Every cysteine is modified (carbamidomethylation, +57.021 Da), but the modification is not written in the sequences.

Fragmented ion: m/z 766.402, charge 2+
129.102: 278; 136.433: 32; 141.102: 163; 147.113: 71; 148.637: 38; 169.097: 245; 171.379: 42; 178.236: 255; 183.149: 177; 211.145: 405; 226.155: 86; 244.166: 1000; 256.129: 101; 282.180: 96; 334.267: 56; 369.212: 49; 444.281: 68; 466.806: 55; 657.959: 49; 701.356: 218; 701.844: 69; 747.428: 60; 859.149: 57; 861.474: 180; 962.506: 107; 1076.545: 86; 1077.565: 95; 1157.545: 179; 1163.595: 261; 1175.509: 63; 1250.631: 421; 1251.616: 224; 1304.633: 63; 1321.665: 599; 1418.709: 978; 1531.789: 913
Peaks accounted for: 147.113: y1 | 244.166: y2 | 444.281: y4 | 747.428: y7 | 861.474: y8 | 962.506: y9 | 1076.545: y10 | 1163.595: y11 | 1250.631: y12 | 1321.665: y13 | 1418.709: y14 | 211.145: b2 | 282.180: b3 | 369.212: b4 | 129.102: y1-H2O | 226.155: y2-H2O | 1304.633: y13-NH3 | 701.356: y14-NH3++ | 1157.545: b12-H2O | 183.149: a2 | 1531.789: prec | 141.102: internal PA-CO | 169.097: internal PA | 256.129: internal PAS
Assignment: LPASSNTNTTTSLPK
Probability correct: 99%
Mods: none | Elemental formula: C64H110N18O25 | Matched intensity: 87% | Protein match: Protein phosphatase 1 regulatory subunit 12B isoform X1 (LOC113508672, A0A7E5X556) | Protein positions: 682-696 | Measured neutral mass: 1530.789 Da | Order not shown by the fragments: S12-L13

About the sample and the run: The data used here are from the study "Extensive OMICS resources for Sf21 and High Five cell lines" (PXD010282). The study covers Spodoptera frugiperda and Trichoplusia ni. Proteolysis was carried out with trypsin. Peaks come from MaxQuant's processed lists, in which most multiply charged fragments are given as 1+.